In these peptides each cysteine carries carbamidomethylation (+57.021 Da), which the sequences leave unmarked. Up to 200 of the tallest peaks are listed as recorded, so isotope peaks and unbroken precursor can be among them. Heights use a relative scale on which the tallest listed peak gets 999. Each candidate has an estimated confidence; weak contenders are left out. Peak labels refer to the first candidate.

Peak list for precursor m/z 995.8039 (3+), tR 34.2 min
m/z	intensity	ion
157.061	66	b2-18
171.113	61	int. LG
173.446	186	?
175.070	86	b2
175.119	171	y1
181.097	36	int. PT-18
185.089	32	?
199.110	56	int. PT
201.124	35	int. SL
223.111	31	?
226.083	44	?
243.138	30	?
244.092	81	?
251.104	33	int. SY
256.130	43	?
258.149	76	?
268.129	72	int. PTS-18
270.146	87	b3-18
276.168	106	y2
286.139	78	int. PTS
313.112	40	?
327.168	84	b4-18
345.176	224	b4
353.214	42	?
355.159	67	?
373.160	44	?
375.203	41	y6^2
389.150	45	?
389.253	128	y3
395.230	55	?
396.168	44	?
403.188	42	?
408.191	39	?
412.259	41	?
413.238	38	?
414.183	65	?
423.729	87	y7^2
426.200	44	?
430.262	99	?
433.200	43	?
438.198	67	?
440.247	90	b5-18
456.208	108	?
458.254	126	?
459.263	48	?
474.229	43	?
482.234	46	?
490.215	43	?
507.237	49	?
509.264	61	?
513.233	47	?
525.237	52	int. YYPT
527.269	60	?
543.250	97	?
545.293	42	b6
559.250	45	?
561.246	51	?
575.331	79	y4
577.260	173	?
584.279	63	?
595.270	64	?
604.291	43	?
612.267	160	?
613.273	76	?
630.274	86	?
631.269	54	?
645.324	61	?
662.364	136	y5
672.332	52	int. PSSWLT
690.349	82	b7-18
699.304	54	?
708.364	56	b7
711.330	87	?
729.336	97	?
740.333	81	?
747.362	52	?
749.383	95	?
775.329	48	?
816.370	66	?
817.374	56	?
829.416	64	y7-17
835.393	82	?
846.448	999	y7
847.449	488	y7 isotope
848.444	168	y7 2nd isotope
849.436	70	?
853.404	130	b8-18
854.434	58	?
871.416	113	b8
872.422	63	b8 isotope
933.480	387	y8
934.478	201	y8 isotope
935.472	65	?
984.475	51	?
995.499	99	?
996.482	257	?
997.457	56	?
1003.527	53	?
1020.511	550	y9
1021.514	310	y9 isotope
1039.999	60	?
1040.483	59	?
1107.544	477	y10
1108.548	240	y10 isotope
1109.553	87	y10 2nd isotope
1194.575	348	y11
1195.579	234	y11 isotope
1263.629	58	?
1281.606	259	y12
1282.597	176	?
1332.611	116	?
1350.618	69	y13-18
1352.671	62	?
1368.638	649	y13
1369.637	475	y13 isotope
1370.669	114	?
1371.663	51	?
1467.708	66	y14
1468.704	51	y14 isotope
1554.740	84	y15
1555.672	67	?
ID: SSLGLSYYPTSSTSSVSSSSSSPSSWLTR, near certain
Molecular formula: C127H197N33O50; Matched intensity: 62%; Backbone bonds with an ion: 20 of 28; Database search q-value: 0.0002; Taxon: Mus musculus; Order not fixed by the main ion series: L3-G4, L5-S6, P9-S14

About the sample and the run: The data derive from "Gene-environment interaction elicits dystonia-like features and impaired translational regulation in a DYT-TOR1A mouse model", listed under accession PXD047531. The origin of the sample is Mus musculus. Sample conditions: material: cerebral cortex; treatment: naive (no nerve injury); fraction: 5. Cleavage enzyme: trypsin. The fragmentation method was HCD, and the measurements were made on Orbitrap Fusion.